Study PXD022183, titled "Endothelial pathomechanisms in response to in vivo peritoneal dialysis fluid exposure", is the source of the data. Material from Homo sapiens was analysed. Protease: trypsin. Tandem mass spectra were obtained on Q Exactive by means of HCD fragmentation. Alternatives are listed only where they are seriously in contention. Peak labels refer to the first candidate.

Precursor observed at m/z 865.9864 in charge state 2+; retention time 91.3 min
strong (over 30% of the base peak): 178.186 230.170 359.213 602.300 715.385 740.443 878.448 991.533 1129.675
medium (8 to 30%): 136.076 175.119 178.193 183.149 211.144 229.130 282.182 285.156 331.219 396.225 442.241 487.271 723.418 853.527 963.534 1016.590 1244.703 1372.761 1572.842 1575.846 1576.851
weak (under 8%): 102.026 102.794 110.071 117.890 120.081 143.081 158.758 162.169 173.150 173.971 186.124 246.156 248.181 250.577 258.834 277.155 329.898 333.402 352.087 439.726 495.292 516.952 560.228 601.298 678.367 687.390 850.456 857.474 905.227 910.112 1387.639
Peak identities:
| m/z | ion |
|---|---|
| 136.076 | immonium Y |
| 175.119 | y1 |
| 183.149 | internal-LP-CO |
| 211.144 | internal-LP |
| 229.130 | y2-NH3 |
| 230.170 | cleaved tag |
| 246.156 | y2 |
| 277.155 | internal-IY |
| 282.182 | internal-PIA |
| 285.156 | internal-ANV |
| 331.219 | a1 |
| 359.213 | b1 |
| 396.225 | internal-PIAN |
| 442.241 | y4-NH3 |
| 487.271 | b2 |
| 495.292 | internal-PIANV |
| 602.300 | b3 |
| 678.367 | y12-NH3++ |
| 687.390 | a4 |
| 715.385 | b4 |
| 723.418 | y7-NH3 |
| 740.443 | y7 |
| 850.456 | a5 |
| 853.527 | y8 |
| 857.474 | prec-NH3++ |
| 878.448 | b5 |
| 963.534 | a6 |
| 991.533 | b6 |
| 1016.590 | y9 |
| 1129.675 | y10 |
| 1244.703 | y11 |
| 1372.761 | y12 |
Match: [+229.1629]-EQDIYLPIANVAR [99%]
Monoisotopic mass: 1729.9566 Da
Explained intensity: 73%
Bond coverage: 8 of 12
Protein: Nuclear transcription factor Y subunit beta (NFYB, P25208)
Protein's organism: Homo sapiens
Observed mass: 1729.958 Da
Residues whose order the peaks leave open: P7-V11